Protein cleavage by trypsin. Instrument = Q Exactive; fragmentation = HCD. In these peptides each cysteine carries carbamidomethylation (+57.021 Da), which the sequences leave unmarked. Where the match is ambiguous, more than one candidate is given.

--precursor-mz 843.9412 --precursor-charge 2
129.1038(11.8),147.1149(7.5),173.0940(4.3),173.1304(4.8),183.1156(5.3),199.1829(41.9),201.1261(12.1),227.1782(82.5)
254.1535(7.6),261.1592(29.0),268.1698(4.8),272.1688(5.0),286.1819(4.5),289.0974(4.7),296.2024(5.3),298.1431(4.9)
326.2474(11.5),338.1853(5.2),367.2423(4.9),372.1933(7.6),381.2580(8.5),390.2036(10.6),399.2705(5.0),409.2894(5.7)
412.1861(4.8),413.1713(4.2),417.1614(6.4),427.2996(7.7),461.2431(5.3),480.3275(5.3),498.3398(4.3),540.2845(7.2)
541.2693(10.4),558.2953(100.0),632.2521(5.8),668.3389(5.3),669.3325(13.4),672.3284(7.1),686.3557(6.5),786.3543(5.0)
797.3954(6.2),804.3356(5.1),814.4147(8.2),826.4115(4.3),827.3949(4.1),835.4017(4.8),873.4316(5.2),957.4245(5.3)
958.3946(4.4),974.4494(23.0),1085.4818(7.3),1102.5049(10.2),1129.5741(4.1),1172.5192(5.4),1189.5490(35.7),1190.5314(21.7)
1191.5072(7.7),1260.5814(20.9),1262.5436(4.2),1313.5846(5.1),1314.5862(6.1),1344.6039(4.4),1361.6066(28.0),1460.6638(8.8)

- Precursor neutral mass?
  The neutral mass is 1685.868 Da, from (m/z − 1.00728) × 2.

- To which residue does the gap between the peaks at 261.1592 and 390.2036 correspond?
  Gap 129.0444: glutamate (E), residue mass 129.0426.

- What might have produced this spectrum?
  LLVTASQCQQPAENK (99%)

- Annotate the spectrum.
  y5+ = 558.2953 | b2+ = 227.1782 | a2+ = 199.1829 | y10+ = 1189.5490 | y2+ = 261.1592 | y8+ = 974.4494 | y11+ = 1260.5814 | y6-NH3+ = 669.3325 | int VT = 201.1261 | y1-H2O+ = 129.1038 | b3+ = 326.2474 | y3+ = 390.2036 | y5-NH3+ = 541.2693 | y9+ = 1102.5049 | y7+ = 814.4147 | b4+ = 427.2996 | y3-H2O+ = 372.1933 | y1+ = 147.1149 | y9-NH3+ = 1085.4818 | y5-H2O+ = 540.2845 | y6+ = 686.3557 | int QCQ = 417.1614 | y7-NH3+ = 797.3954 | b4-H2O+ = 409.2894 | y10-NH3+ = 1172.5192 | b5-H2O+ = 480.3275 | y4+ = 461.2431 | int VT-H2O = 183.1156 | y6-H2O+ = 668.3389 | y8-NH3+ = 957.4245 | int PAE = 298.1431 | int PAEN = 412.1861 | int VT-CO = 173.1304 | y12-NH3+ = 1344.6039 | int TA = 173.0940 | b5+ = 498.3398 | b10+ = 1129.5741

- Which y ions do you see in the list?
  y1, y2, y3, y4, y5, y6, y7, y8, y9, y10 and y11.

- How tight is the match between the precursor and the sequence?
  Against the calculated m/z of 843.9276, the error is +16.1 ppm.

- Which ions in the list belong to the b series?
  b2, b3, b4, b5 and b10.